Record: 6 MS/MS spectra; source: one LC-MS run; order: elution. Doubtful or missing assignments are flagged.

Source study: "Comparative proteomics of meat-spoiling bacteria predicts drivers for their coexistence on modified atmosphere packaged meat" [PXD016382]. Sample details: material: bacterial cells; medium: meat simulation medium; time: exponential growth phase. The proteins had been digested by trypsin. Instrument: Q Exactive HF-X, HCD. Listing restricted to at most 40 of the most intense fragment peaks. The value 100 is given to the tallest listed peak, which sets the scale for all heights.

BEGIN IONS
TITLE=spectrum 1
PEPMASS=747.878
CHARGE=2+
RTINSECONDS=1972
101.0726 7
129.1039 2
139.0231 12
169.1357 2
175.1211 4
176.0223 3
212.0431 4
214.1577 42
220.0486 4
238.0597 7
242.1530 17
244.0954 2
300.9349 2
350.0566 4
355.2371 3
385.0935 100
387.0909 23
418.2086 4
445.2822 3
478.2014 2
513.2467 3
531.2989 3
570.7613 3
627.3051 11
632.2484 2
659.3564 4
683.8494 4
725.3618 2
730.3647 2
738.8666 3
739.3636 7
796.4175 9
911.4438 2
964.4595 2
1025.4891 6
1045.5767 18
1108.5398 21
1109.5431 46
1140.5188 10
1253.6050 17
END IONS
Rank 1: (+57.02)-AILDNDHQINER
Confidence: 85%
Cleavages seen: 10 of 11
What each peak is:
101.0726: a1
175.1211: y1
214.1577: a2
242.1530: b2
355.2371: b3
418.2086: y3
513.2467: y8++
531.2989: y4
570.7613: y9++
627.3051: y10++
659.3564: y5
683.8494: y11++
738.8666: precursor-H2O++
739.3636: precursor-NH3++
796.4175: y6
911.4438: y7
964.4595: b8
1025.4891: y8
1140.5188: y9
1253.6050: y10

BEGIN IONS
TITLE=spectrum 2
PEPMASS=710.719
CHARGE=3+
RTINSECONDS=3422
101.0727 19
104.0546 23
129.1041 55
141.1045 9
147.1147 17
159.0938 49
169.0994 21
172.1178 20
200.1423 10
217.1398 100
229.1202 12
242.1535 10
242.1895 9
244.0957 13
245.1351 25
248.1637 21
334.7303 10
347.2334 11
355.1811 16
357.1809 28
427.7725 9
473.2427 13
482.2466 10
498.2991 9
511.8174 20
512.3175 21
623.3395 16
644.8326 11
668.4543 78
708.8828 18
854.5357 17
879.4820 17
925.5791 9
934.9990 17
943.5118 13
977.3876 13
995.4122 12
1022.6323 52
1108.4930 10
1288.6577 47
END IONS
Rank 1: MLQDLIKPGIDTWEIETK
Confidence: 90%
Cleavages seen: 6 of 17; Cleavage: one end was not made by the enzyme
What each peak is:
101.0727: Imm-Q
104.0546: Imm-M
129.1041: y1-H2O
147.1147: y1
159.0938: Imm-W
217.1398: a2
229.1202: internal DL
242.1535: internal LQ
242.1895: internal IK
244.0957: internal QD
245.1351: b2
248.1637: y2
355.1811: b3-H2O
357.1809: internal LQD
644.8326: y11++
708.8828: y12++
879.4820: y15++
934.9990: y16-NH3++
943.5118: y16++
1288.6577: y11

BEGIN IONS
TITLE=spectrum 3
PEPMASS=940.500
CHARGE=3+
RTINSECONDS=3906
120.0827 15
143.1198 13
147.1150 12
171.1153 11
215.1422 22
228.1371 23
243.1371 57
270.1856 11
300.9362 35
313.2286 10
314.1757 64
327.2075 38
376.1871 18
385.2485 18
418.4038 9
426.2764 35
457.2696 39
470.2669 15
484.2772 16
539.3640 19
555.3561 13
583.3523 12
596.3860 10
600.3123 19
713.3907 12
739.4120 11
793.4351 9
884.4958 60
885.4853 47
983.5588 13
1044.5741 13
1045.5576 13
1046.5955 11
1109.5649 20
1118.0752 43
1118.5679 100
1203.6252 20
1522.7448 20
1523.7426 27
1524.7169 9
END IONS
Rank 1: LEAVGLPTSSNLIGTSEFFDHLINDK as its M+2 isotope
Confidence: 80%
Alternatives: LEAVGLPTSSN(+0.98)LIGTSEFFDHLINDK as its M+1 isotope (10%)
From protein: 3-dehydroquinate synthase (aroB, A0AB35G176); Position in protein: 295-320
What each peak is, assuming the first:
120.0827: Imm-F
147.1150: y1
215.1422: a2
228.1371: internal AVG
243.1371: b2
270.1856: internal VGL
314.1757: b3
376.1871: y3
385.2485: internal LIGT
470.2669: b5
555.3561: a6
583.3523: b6
739.4120: y6
1118.0752: y20++
1118.5679: y20++ iso1
1522.7448: y13
1523.7426: y13 iso1

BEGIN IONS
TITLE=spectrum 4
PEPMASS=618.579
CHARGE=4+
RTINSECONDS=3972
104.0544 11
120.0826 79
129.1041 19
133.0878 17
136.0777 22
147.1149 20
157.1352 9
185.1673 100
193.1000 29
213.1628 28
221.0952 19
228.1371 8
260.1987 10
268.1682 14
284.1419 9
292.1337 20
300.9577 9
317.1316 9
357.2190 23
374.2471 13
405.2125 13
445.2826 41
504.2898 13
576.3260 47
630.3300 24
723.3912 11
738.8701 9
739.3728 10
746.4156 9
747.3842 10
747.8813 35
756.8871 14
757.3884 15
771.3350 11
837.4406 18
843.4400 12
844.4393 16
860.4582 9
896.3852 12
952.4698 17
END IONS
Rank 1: unknown

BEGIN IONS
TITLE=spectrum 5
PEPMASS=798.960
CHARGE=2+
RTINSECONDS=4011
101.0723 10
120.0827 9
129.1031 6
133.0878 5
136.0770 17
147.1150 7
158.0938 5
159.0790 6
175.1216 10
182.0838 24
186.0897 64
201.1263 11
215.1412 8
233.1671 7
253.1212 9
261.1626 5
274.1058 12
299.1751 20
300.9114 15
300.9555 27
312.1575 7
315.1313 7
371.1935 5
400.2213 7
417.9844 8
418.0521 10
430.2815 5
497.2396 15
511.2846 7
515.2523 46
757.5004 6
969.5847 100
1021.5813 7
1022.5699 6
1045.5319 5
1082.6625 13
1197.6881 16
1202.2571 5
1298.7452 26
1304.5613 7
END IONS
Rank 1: (+57.02)-AGITDLPDTLLAAIR
Confidence: 75%
What each peak is:
101.0723: a1
158.0938: a2
175.1216: y1
186.0897: b2
215.1412: internal IT
299.1751: b3
400.2213: b4
430.2815: y4
497.2396: b5-H2O
515.2523: b5
757.5004: y7
969.5847: y9
1082.6625: y10
1197.6881: y11
1298.7452: y12

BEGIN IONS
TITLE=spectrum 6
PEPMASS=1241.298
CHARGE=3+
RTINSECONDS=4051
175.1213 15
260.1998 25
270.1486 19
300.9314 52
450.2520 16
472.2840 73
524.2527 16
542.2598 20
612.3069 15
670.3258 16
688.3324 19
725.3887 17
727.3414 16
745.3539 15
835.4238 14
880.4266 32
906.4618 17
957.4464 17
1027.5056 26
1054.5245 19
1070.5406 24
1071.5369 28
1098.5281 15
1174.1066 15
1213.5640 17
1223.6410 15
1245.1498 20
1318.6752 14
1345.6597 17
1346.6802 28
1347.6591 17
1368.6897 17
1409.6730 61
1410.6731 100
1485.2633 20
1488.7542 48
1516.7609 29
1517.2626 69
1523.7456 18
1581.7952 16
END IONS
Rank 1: TSVNSAQGPAATM(+15.99)AASDQ(+0.98)LSGALTHLFAVAEAYPDLK as its M+1 isotope
Confidence: 50%
Alternatives: TSVNSAQGPAATM(+15.99)AASDQLSGALTHLFAVAEAYPDLK as its M+2 isotope (40%)
What each peak is, assuming the first:
260.1998: y2
270.1486: b3-H2O
472.2840: y4
542.2598: b6-H2O
670.3258: b7-H2O
688.3324: b7
727.3414: b8-H2O
745.3539: b8
835.4238: y7
906.4618: y8
1174.1066: y22++
1223.6410: y11
1245.1498: y24++
1318.6752: y25++
1485.2633: y30-CH4SO++
1488.7542: y29++
1517.2626: y30++